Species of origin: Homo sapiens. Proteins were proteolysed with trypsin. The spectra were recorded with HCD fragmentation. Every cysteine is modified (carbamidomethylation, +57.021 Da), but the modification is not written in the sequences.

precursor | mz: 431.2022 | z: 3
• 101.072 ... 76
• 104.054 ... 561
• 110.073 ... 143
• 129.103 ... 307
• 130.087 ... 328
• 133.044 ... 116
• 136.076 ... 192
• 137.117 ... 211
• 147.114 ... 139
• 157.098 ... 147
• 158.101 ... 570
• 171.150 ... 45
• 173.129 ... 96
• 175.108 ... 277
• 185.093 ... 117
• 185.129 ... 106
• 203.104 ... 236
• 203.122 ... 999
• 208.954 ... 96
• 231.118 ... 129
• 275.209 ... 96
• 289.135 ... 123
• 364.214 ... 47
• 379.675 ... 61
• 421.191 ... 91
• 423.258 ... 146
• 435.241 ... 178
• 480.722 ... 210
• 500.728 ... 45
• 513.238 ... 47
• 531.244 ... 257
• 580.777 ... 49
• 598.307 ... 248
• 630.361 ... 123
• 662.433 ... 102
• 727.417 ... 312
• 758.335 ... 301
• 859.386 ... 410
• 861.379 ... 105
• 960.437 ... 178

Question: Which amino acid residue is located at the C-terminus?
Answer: Lysine, i.e. K.

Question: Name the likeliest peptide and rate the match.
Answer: MVTTTCYCKK (confidence 0.99)

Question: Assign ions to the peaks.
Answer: y1 = 147.114 | y2 = 275.209 | y3 = 435.241 | y4 = 598.307 | y5 = 758.335 | y5²⁺ = 379.675 | y6 = 859.386 | y7 = 960.437 | y7²⁺ = 480.722 | y8²⁺ = 531.244 | y9²⁺ = 580.777 | b2 = 231.118 | y1-H2O = 129.103 | y1-NH3 = 130.087 | y6-H2O²⁺ = 421.191 | a2 = 203.122 | internal TT-CO = 175.108 | internal TT-H2O = 185.093 | internal TT = 203.104 | internal CK = 289.135 | imm(M) = 104.054 | imm(C(cam)) = 133.044 | imm(Y) = 136.076

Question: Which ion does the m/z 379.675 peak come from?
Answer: m/z 379.675 represents y5²⁺, namely the last 5 residues (CYCKK), charge 2+.

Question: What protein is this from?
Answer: NF-X1-type zinc finger protein NFXL1 (NFXL1, Q6ZNB6), residues 284 to 293.